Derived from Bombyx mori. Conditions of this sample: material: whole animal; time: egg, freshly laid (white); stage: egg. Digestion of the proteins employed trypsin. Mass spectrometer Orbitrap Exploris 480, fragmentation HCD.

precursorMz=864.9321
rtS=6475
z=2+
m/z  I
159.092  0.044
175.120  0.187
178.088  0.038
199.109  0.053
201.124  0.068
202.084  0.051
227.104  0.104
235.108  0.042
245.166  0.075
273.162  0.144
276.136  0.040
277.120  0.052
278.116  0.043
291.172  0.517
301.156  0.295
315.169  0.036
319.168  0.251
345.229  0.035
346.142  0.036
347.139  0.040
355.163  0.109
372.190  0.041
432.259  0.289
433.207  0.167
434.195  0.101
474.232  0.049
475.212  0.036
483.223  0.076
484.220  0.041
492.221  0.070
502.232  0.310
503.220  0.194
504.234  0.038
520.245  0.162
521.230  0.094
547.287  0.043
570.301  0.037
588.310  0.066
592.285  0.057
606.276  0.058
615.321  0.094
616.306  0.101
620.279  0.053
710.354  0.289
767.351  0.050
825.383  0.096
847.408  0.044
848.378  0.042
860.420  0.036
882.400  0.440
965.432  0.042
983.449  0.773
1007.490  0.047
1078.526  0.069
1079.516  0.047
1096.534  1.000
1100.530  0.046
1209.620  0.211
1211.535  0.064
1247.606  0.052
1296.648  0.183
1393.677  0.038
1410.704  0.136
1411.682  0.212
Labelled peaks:
175.120 y1
345.229 y3
432.259 y4
547.287 y5
710.354 y6
825.383 y7
882.400 y8
983.449 y9
1096.534 y10
1209.620 y11
1296.648 y12
1410.704 y13
319.168 b2
433.207 b3
520.245 b4
965.432 y9-H2O
483.223 y9-H2O^2
1078.526 y10-H2O
1079.516 y10-NH3
1393.677 y13-NH3
301.156 b2-H2O
502.232 b4-H2O
503.220 b4-NH3
615.321 b5-H2O
616.306 b5-NH3
291.172 a2
201.124 int. SI
202.084 int. NS
278.116 int. YN
315.169 int. NSI
Shortlist: {"(ac)-LYNSILTGDYDSAVR": "likely, 75%"}
Neutral mass: 1727.850 Da